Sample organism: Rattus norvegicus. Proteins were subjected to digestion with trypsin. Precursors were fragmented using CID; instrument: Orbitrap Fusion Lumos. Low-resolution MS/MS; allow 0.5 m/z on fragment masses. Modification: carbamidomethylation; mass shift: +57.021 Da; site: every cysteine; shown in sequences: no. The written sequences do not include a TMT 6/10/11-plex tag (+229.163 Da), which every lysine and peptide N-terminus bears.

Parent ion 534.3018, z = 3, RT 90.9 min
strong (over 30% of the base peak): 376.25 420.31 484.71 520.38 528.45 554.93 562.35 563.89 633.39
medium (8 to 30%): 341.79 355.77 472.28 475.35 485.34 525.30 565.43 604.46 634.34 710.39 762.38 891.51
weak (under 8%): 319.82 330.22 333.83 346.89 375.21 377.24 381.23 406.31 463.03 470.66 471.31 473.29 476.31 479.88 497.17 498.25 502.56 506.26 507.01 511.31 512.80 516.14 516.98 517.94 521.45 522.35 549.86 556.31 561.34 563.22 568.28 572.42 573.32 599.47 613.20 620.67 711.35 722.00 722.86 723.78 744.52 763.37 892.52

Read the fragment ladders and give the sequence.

The neutral mass calculated from the precursor m/z 534.3018 and charge 3+ is 1599.884 Da.

Beginning at water plus a proton (19.018), read the y ions from the C-terminus:
y1 376.25: +357.23 = K(+229.16)
y2 475.35: +99.10 = V
y3 562.35: +87.00 = S
y4 633.39: +71.04 = A
y5 762.38: +128.99 = E
y6 891.51: +129.13 = E
Taking the last y ion from MH+ leaves 709.38 = a gap of unknown composition

b series | from N-terminus | start H+ (1.007):
b2 472.28: +471.27 = a gap that fits E + L/I, or N + Q, after taking off the terminal +229.16 (order open)
b3 573.32: +101.04 = T
b4 710.39: +137.07 = H

Sequence with mass gaps: {471.27}THEEASVK.

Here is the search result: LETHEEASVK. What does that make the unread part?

471.27: [+229.1629]-LE, 471.290 by calculation
Whole peptide: calculated 1599.887 Da, measured 1599.884.

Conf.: very strong
Assigned peaks: y1 = 376.25; y2 = 475.35; y3 = 562.35; y4 = 633.39; y5 = 762.38; y6 = 891.51; y8++ = 565.43; b2 = 472.28; b3 = 573.32; b4 = 710.39; b4++ = 355.77; b5++ = 420.31; b6++ = 484.71; b7++ = 520.38; b8++ = 563.89; b8-H2O++ = 554.93; b9-H2O++ = 604.46; precursor-H2O+++ = 528.45; y1 iso1 = 377.24; b2 iso1 = 473.29; y2 iso1 = 476.31; y3 iso1 = 563.22; y4 iso1 = 634.34; b4 iso1 = 711.35; y5 iso1 = 763.37; y6 iso1 = 892.52